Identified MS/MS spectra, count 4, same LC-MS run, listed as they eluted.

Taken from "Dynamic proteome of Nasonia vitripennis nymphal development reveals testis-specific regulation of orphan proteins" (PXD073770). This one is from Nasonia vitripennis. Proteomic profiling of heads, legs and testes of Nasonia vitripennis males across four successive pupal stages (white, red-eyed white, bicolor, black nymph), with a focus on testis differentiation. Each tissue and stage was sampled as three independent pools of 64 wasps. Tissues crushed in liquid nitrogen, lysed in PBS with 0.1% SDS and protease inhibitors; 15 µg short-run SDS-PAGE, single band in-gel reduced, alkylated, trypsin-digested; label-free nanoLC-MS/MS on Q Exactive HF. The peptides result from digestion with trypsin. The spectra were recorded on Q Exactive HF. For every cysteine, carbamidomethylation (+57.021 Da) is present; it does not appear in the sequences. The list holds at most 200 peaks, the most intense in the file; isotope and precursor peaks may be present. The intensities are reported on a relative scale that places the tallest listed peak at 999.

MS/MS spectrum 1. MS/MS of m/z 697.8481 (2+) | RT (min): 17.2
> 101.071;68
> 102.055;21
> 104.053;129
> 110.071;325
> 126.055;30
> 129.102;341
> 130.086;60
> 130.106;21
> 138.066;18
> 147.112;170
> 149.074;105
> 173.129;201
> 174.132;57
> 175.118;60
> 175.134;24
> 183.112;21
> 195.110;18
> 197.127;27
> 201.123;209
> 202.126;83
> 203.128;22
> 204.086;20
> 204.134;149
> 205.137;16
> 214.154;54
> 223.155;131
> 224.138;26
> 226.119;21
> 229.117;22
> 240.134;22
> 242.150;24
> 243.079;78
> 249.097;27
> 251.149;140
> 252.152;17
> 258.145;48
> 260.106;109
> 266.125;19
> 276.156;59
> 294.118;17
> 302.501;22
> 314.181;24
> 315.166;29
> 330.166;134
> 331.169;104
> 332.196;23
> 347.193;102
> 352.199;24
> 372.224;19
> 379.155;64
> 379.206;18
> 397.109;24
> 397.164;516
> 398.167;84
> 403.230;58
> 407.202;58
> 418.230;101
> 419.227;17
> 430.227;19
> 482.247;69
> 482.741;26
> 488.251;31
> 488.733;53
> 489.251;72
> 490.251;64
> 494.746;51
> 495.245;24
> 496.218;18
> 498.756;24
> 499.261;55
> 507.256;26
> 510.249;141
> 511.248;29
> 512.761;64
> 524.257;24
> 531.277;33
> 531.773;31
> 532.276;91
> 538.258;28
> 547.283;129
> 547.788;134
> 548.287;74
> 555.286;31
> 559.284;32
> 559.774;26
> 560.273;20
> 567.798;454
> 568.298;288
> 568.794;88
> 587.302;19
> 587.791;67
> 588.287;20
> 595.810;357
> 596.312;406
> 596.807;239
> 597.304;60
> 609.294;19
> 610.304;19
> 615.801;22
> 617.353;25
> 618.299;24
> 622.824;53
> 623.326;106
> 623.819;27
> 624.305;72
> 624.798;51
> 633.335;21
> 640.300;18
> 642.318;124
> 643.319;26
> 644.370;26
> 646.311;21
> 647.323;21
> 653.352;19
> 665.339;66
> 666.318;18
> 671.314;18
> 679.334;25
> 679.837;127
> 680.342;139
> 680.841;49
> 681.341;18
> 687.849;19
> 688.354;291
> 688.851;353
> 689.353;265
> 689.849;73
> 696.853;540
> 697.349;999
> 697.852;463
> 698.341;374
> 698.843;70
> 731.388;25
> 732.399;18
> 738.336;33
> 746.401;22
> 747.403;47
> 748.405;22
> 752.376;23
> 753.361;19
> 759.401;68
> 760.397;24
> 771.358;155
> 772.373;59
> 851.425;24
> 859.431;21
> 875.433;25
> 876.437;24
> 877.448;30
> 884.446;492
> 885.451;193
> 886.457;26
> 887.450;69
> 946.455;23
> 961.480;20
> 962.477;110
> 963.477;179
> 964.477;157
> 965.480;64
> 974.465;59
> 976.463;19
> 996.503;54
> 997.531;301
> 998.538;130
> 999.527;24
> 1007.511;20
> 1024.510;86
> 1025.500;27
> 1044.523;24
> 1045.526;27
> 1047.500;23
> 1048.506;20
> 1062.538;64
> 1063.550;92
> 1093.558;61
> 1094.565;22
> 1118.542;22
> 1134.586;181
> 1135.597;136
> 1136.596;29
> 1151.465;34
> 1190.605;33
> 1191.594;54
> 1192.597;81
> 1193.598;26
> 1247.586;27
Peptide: MQHILESHAAEK picked at isotope +1 (99%)
PTMs: none | Bond coverage: 10 of 11 | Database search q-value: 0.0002
Assigned peaks:
101.071	imm. Q
102.055	imm. E
104.053	imm. M
110.071	imm. H
129.102	y1-H2O
130.086	y1-NH3
130.106	y1-H2O isotope
147.112	y1
223.155	int. HI-CO
243.079	b2-NH3
251.149	int. HI
252.152	int. HI isotope
258.145	y2-H2O
260.106	b2
266.125	int. QH
276.156	y2
330.166	y3-NH3
347.193	y3
379.155	b3-H2O
379.206	int. QHI
397.164	b3
398.167	b3 isotope
418.230	y4
488.733	b8^2
499.261	y9^2
510.249	b4
511.248	b4 isotope
524.257	b9^2
538.258	y5-NH3
555.286	y5
559.284	y10-NH3^2
559.774	b10^2
560.273	b10^2 isotope
567.798	y10^2
568.298	y10^2 isotope
568.794	y10^2 2nd isotope
622.824	y11-H2O^2
623.326	b5
624.305	b11^2
642.318	y6
643.319	y6 isotope
688.354	p-H2O^2
688.851	p-H2O^2 isotope
689.353	p-H2O^2 2nd isotope
689.849	p-H2O^2 3rd isotope
697.349	p^2
697.852	p^2 isotope
752.376	b6
753.361	y7-H2O
771.358	y7
884.446	y8
885.451	y8 isotope
886.457	y8 2nd isotope
976.463	b8
997.531	y9
998.538	y9 isotope
1047.500	b9
1048.506	b9 isotope
1118.542	b10
1134.586	y10
1135.597	y10 isotope
1136.596	y10 2nd isotope
1247.586	b11

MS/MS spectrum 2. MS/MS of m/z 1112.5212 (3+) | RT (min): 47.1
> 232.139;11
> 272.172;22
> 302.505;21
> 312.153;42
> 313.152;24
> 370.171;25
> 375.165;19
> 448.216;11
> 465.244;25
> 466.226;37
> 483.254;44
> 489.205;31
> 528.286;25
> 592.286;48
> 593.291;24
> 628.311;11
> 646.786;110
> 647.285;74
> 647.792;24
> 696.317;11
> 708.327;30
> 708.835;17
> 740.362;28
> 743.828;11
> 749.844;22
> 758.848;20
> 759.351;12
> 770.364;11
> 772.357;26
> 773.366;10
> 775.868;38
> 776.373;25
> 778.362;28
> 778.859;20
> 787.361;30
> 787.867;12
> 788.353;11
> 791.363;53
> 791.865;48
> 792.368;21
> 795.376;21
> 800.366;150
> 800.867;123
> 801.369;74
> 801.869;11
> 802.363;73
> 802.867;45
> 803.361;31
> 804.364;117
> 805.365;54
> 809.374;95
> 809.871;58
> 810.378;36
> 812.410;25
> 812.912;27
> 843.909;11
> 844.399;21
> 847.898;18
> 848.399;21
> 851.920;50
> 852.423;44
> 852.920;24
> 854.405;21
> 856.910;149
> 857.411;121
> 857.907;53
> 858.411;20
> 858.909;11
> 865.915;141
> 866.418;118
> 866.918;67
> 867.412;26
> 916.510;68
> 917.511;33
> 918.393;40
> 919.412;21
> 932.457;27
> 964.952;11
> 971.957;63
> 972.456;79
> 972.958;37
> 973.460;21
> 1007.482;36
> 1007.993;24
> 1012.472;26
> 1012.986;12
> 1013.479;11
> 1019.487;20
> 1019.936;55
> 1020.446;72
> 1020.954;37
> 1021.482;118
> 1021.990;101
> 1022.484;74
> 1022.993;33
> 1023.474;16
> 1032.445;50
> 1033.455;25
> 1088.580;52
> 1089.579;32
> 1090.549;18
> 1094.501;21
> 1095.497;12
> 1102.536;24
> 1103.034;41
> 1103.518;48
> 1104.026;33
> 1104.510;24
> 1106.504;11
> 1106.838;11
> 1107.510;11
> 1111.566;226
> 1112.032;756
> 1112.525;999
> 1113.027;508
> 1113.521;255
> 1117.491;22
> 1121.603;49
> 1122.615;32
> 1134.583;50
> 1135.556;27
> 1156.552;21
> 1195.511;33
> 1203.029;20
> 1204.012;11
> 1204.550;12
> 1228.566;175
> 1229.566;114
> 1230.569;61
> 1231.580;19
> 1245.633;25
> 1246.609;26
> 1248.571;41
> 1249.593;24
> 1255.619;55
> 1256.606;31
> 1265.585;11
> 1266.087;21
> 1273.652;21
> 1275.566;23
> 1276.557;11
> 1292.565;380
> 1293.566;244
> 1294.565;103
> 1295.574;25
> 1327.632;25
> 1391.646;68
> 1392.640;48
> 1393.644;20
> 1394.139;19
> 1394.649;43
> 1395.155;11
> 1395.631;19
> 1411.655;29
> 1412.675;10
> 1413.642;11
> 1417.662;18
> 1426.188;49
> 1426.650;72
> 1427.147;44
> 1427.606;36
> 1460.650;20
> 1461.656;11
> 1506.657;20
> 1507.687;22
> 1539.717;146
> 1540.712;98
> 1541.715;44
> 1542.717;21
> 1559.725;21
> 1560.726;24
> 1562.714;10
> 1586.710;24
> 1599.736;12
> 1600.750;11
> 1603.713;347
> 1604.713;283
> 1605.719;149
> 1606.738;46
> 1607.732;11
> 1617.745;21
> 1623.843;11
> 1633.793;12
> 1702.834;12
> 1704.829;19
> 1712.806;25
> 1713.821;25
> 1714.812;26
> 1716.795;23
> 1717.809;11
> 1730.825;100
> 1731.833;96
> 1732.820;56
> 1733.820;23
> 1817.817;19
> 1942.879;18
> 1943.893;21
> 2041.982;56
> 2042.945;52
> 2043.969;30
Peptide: IGPSQPSQHSHVCTTLPDVPYNNPDNVM(+15.99)GR picked at isotope +2 (99%)
PTMs: oxidation on M28 | Bond coverage: 17 of 29 | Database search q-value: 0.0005
Assigned peaks:
232.139	y2
312.153	int. PDV
313.152	int. PSQ
370.171	int. GPSQ
375.165	int. PYN
465.244	b5-H2O
466.226	b5-NH3
483.254	b5
489.205	int. PYNN
528.286	y5-CH4SO
592.286	y5
593.291	y5 isotope
628.311	b12^2
646.786	y11^2
647.285	y11^2 isotope
647.792	y11^2 2nd isotope
696.317	y12^2
708.327	b13^2
740.362	y7-CH4SO
749.844	b14-H2O^2
758.848	b14^2
759.351	b14^2 isotope
800.366	b15-H2O^2
800.867	b15-H2O^2 isotope
801.369	b15-H2O^2 2nd isotope
801.869	b15-H2O^2 3rd isotope
804.364	y7
805.365	y7 isotope
809.374	b15^2
809.871	b15^2 isotope
810.378	b15^2 2nd isotope
854.405	y8-CH4SO
856.910	b16-H2O^2
857.411	b16-H2O^2 isotope
857.907	b16-H2O^2 2nd isotope
858.411	b16-H2O^2 3rd isotope
865.915	b16^2
866.418	b16^2 isotope
866.918	b16^2 2nd isotope
932.457	b9
971.957	b18^2
972.456	b18^2 isotope
972.958	b18^2 2nd isotope
973.460	b18^2 3rd isotope
1019.487	b10
1021.482	b19^2
1021.990	b19^2 isotope
1022.484	b19^2 2nd isotope
1022.993	b19^2 3rd isotope
1032.445	y9
1033.455	y9 isotope
1156.552	b11
1195.511	y10
1228.566	y11-CH4SO
1229.566	y11-CH4SO isotope
1230.569	y11-CH4SO 2nd isotope
1231.580	y11-CH4SO 3rd isotope
1255.619	b12
1265.585	b23^2
1266.087	b23^2 isotope
1292.565	y11
1293.566	y11 isotope
1294.565	y11 2nd isotope
1295.574	y11 3rd isotope
1327.632	y12-CH4SO
1506.657	y13
1539.717	y14-CH4SO
1540.712	y14-CH4SO isotope
1541.715	y14-CH4SO 2nd isotope
1542.717	y14-CH4SO 3rd isotope
1599.736	b15-H2O
1600.750	b15-H2O isotope
1603.713	y14
1604.713	y14 isotope
1605.719	y14 2nd isotope
1617.745	b15
1702.834	a16
1712.806	b16-H2O
1713.821	b16-H2O isotope
1714.812	b16-H2O 2nd isotope
1716.795	y15
1717.809	y15 isotope
1730.825	b16
1731.833	b16 isotope
2041.982	b19

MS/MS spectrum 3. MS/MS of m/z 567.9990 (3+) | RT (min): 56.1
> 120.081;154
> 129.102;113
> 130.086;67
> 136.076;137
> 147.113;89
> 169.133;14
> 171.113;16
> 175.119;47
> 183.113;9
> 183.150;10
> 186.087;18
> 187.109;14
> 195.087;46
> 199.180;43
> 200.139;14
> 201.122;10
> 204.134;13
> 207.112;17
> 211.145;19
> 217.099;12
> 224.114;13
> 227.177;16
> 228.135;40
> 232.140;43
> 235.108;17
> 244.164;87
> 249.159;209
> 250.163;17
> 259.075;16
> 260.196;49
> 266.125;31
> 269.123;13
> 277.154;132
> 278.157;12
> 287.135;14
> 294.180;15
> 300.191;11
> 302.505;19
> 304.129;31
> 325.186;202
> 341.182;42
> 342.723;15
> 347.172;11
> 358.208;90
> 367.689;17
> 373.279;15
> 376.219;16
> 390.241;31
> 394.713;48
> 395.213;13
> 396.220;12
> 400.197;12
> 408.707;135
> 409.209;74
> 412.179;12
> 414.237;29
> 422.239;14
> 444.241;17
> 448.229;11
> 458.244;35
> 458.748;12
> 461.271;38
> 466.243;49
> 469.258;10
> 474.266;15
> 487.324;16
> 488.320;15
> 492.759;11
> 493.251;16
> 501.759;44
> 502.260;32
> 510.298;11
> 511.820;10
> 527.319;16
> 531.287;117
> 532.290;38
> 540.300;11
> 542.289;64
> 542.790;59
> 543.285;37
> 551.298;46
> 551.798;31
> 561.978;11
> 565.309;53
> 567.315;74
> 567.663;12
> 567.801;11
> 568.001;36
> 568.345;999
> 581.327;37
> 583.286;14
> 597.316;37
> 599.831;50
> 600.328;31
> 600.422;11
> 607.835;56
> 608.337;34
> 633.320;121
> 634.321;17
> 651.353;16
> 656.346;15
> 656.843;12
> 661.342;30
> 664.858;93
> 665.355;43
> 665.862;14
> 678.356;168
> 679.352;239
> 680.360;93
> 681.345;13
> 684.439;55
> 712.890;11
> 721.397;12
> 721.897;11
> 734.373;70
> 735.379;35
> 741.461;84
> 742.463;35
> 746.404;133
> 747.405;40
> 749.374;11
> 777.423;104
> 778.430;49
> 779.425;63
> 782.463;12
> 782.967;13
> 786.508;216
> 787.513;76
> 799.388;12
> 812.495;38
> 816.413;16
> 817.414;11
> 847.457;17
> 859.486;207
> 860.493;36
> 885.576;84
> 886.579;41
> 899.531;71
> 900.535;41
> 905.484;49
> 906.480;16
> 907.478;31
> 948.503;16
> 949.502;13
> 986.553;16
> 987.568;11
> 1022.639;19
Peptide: HGATVVNHVSVLNLLK picked at isotope +1 (99%)
PTMs: none | Bond coverage: 14 of 15 | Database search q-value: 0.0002
Assigned peaks:
129.102	y1-H2O
130.086	y1-NH3
147.113	y1
195.087	b2
244.164	y4^2
260.196	y2
266.125	b3
300.191	int. TVV
373.279	y3
400.197	b8-NH3^2
408.707	b8^2
409.209	b8^2 isotope
414.237	int. TVVN
448.229	b5-H2O
458.244	b9^2
458.748	b9^2 isotope
466.243	b5
487.324	y4
492.759	b10-H2O^2
493.251	b10-NH3^2
501.759	b10^2
502.260	b10^2 isotope
511.820	y9^2
542.289	b11-H2O^2
542.790	b11-H2O^2 isotope
551.298	b11^2
551.798	b11^2 isotope
565.309	b6
567.663	p^3
568.001	p^3 isotope
607.835	b12^2
608.337	b12^2 isotope
651.353	a7
656.346	b13-NH3^2
656.843	b13-NH3^2 isotope
661.342	b7-H2O
664.858	b13^2
665.355	b13^2 isotope
665.862	b13^2 2nd isotope
679.352	b7
680.360	b7 isotope
712.890	b14-NH3^2
721.397	b14^2
721.897	b14^2 isotope
782.463	y15^2
782.967	y15^2 isotope
786.508	y7
787.513	y7 isotope
799.388	b8-NH3
816.413	b8
817.414	b8 isotope
885.576	y8
886.579	y8 isotope
1022.639	y9

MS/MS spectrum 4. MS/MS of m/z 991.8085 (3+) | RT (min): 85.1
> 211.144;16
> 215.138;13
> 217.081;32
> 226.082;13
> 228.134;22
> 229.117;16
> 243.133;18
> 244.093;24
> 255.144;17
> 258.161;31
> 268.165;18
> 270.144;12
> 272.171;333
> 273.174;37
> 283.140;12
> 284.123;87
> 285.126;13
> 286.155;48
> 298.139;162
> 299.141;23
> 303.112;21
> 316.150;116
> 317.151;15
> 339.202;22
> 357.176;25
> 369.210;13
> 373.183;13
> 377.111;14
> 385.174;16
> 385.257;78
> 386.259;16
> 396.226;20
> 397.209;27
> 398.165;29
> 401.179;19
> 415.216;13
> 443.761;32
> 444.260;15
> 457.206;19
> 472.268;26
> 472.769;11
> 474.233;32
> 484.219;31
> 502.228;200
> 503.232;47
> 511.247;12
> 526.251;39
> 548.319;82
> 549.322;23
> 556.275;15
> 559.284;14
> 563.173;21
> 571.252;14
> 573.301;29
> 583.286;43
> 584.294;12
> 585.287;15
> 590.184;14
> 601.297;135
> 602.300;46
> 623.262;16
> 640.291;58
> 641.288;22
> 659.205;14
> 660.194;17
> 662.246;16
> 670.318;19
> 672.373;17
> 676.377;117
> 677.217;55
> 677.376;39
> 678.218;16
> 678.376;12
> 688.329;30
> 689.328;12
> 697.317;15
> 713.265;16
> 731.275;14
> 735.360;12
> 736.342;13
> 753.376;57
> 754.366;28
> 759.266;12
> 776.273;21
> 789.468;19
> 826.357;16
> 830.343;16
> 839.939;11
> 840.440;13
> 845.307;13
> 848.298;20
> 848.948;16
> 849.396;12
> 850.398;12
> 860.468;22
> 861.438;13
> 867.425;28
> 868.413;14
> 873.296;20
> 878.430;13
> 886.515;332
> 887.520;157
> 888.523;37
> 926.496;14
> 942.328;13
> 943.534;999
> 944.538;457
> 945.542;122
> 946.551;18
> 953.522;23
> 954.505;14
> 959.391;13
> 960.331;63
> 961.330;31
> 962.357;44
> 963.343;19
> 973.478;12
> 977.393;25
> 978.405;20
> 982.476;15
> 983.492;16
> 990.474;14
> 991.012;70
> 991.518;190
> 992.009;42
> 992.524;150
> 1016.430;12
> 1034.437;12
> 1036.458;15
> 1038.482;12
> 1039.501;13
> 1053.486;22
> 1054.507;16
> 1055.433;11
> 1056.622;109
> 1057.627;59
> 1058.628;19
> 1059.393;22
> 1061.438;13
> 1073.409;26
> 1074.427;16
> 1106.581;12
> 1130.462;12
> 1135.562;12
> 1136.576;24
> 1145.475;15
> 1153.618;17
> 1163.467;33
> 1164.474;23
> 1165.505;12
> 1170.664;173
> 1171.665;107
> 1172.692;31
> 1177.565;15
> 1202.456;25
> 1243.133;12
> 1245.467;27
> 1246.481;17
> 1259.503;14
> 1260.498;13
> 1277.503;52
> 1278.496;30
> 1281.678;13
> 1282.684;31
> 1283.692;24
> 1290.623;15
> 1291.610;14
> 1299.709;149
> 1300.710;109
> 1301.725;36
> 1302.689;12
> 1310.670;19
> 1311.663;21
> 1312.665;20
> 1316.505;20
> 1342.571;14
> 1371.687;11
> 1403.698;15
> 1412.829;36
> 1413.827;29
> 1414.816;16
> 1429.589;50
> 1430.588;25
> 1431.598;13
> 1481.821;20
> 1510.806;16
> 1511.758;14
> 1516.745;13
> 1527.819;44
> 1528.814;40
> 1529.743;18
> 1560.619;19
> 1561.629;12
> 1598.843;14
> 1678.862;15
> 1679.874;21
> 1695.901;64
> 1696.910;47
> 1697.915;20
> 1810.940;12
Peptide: DTVWVSCEGENPADIENIGPIQYIPR picked at isotope +1 (99%)
PTMs: only the fixed ones | Bond coverage: 22 of 25 | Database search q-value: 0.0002
Assigned peaks:
211.144	int. PI
215.138	int. IE-CO
217.081	b2
226.082	int. EN-H2O
228.134	int. NI
229.117	int. DI
243.133	int. IE
244.093	int. EN
255.144	y2-NH3
258.161	int. VW-CO
268.165	int. IGP
272.171	y2
273.174	y2 isotope
283.140	int. NPA
284.123	int. PAD
285.126	int. PAD isotope
286.155	int. VW
298.139	b3-H2O
299.141	b3-H2O isotope
316.150	b3
317.151	b3 isotope
339.202	int. PIQ
357.176	int. IEN
377.111	int. SCE
385.257	y3
386.259	y3 isotope
396.226	int. GPIQ
397.209	int. PADI
398.165	int. GENP
443.761	y7^2
444.260	y7^2 isotope
472.268	y8^2
472.769	y8^2 isotope
474.233	a4
484.219	b4-H2O
502.228	b4
503.232	b4 isotope
526.251	int. PADIE
548.319	y4
549.322	y4 isotope
573.301	a5
583.286	b5-H2O
584.294	b5-H2O isotope
601.297	b5
602.300	b5 isotope
640.291	int. PADIEN
670.318	b6-H2O
676.377	y5
677.376	y5 isotope
678.376	y5 2nd isotope
688.329	b6
689.328	b6 isotope
789.468	y6
830.343	b7-H2O
839.939	y15-NH3^2
840.440	y15-NH3^2 isotope
886.515	y7
887.520	y7 isotope
888.523	y7 2nd isotope
926.496	y8-NH3
943.534	y8
944.538	y8 isotope
945.542	y8 2nd isotope
946.551	y8 3rd isotope
959.391	b8-H2O
977.393	b8
978.405	b8 isotope
1034.437	b9
1054.507	y19-NH3^2
1056.622	y9
1057.627	y9 isotope
1058.628	y9 2nd isotope
1153.618	y10-NH3
1163.467	b10
1164.474	b10 isotope
1170.664	y10
1171.665	y10 isotope
1177.565	y21-H2O^2
1259.503	b11-H2O
1260.498	b11-H2O isotope
1277.503	b11
1278.496	b11 isotope
1281.678	y11-H2O
1282.684	y11-NH3
1283.692	y11-NH3 isotope
1299.709	y11
1300.710	y11 isotope
1301.725	y11 2nd isotope
1510.806	y13-NH3
1527.819	y13
1528.814	y13 isotope
1560.619	b14
1561.629	b14 isotope
1598.843	y14
1678.862	y15-NH3
1679.874	y15-NH3 isotope
1695.901	y15
1696.910	y15 isotope
1697.915	y15 2nd isotope